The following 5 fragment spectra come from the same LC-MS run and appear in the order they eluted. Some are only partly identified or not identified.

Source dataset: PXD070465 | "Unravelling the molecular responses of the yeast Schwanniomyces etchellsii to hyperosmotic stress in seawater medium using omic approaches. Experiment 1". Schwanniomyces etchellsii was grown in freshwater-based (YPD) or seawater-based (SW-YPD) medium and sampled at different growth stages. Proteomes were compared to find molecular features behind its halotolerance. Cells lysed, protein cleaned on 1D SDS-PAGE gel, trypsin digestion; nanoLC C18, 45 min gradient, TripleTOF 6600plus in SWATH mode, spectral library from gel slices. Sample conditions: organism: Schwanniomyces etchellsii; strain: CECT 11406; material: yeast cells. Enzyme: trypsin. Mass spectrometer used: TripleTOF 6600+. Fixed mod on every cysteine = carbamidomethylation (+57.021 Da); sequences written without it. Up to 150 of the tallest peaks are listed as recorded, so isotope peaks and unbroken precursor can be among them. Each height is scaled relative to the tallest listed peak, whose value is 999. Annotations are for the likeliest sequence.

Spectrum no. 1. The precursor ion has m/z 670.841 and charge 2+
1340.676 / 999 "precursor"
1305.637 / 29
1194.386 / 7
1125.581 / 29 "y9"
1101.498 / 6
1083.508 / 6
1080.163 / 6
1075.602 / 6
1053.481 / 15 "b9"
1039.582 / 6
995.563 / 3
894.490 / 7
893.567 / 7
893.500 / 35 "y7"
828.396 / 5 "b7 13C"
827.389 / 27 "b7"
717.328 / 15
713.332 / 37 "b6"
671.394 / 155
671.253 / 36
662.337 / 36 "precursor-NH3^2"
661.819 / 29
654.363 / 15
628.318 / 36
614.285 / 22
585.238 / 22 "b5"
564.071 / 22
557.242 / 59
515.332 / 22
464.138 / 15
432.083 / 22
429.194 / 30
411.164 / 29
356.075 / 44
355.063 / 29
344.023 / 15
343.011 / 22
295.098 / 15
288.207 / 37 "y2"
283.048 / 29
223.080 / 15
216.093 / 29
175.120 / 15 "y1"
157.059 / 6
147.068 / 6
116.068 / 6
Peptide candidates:
* SQMTHKNPELR, fairly high, 90%
Modified residues: none
Molecular formula: C55H93N19O18S
Calculated monoisotopic mass: 1339.6667 Da
Observed mass: 1339.667 Da

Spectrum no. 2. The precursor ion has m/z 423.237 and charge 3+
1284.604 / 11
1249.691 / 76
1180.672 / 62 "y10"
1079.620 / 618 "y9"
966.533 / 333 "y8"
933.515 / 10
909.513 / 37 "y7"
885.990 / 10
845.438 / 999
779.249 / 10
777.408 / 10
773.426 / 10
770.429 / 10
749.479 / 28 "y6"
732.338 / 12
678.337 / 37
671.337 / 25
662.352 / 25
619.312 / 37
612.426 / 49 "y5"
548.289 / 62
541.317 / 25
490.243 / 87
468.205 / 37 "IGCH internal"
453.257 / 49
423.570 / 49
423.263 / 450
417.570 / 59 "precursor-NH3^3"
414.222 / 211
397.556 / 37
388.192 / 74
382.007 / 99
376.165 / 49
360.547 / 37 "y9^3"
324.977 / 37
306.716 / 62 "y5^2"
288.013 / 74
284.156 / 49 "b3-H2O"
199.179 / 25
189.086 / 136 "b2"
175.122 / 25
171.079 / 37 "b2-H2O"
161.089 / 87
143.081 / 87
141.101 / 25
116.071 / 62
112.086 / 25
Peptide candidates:
* STIGCHPIVRK, high, 99%
Modified residues: only the fixed ones
Molecular formula: C54H94N18O15S
Calculated monoisotopic mass: 1266.6867 Da
Observed mass: 1266.689 Da

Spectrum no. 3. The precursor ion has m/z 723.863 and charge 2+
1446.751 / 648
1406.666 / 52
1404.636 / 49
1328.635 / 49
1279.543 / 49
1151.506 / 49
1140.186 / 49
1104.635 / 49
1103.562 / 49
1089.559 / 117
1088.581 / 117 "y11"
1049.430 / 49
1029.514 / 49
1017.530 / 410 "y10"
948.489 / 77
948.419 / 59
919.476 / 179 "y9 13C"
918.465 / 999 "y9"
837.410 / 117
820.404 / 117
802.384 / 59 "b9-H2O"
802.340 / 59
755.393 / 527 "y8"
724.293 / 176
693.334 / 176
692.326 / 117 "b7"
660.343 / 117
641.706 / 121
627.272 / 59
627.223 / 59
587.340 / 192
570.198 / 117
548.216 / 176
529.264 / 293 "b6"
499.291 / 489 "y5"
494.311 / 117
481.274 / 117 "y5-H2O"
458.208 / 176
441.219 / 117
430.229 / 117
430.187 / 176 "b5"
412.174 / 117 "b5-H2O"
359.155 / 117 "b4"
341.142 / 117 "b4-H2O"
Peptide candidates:
* AASEAVYGAQPPGTK, fairly high, 90%
Modified residues: none
Molecular formula: C63H99N17O22
Calculated monoisotopic mass: 1445.7151 Da
Observed mass: 1445.711 Da

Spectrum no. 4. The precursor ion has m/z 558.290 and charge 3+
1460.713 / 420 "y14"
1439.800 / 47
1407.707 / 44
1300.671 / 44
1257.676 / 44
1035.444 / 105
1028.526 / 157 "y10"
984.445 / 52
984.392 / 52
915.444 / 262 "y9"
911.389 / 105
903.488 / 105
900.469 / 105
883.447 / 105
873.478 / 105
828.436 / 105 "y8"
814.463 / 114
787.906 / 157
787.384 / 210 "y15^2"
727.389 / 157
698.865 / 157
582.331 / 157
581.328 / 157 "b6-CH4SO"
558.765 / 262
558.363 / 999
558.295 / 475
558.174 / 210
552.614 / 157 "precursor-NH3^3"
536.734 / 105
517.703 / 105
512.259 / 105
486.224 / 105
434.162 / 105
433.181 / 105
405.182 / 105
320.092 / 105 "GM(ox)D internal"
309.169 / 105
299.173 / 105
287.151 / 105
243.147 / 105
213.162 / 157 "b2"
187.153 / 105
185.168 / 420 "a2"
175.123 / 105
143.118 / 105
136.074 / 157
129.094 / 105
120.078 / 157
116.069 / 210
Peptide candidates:
* VLGM(ox)DLISTSVHEGAK, fairly high, 90%
Modified residues: oxidation on M4
Molecular formula: C71H121N19O25S
Calculated monoisotopic mass: 1671.8502 Da
Observed mass: 1671.848 Da

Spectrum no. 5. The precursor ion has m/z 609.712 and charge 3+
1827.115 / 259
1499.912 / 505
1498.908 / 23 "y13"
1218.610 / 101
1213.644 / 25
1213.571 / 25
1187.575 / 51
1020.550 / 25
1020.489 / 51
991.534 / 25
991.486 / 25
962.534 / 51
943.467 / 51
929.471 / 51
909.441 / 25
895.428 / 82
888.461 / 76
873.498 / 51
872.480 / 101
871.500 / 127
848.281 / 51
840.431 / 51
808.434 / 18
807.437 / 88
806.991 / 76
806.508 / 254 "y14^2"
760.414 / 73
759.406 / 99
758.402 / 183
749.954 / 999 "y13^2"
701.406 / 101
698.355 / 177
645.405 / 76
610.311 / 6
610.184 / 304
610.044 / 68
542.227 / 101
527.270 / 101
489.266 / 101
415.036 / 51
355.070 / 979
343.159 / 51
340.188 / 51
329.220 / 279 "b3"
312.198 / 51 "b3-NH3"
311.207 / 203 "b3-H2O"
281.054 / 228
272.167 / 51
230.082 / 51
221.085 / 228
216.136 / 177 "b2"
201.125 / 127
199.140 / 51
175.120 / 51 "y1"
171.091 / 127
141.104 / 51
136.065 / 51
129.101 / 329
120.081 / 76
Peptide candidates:
* SKLPLALVVRPYTTLR, low, 60%
Observed mass: 1826.114 Da